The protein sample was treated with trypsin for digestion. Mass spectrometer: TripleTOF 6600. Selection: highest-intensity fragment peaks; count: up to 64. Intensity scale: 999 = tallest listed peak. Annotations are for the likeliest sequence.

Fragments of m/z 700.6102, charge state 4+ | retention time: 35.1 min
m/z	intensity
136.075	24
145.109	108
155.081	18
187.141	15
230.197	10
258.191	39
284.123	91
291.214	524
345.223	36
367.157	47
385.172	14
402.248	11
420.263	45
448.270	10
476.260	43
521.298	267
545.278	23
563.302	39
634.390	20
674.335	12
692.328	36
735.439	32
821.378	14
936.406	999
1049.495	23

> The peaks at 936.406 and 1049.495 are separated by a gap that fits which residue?
Subtraction gives 113.089, which matches the residue mass of leucine or isoleucine (L/I) (113.084).

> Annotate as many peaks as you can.
291.214 is y1 +K(+144.10) | 420.263 is y2 +E | 521.298 is y3 +T | 634.390 is y4 +L | 735.439 is y5 +T | 258.191 is b1 +(+144.10)-I | 345.223 is b2 +S | 476.260 is b3 +M | 563.302 is b4 +S | 692.328 is b5 +E | 821.378 is b6 +E | 936.406 is b7 +D | 1049.495 is b8 +L | 402.248 is y2-H2O | 545.278 is b4-H2O | 674.335 is b5-H2O | 230.197 is a1 | 448.270 is a3 | 155.081 is internal PG | 284.123 is internal PGE | 385.172 is internal PGET | 136.075 is imm Y | 145.109 is cleaved tag

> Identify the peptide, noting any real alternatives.
(+144.10)-ISMSEEDLLNAPGETYAVTLTEK(+144.10)
Assignment confidence: firm
Also possible: -

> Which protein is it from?
Plastocyanin (COLO4_26078, A0A1R3HZ20), residues 123 to 145.

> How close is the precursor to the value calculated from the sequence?
Theory gives m/z 700.6108; the error is then -0.8 ppm.

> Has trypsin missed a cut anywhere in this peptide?
No site was missed.

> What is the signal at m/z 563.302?
The signal at m/z 563.302 corresponds to b4, namely the first 4 residues (ISMS), charge 1+.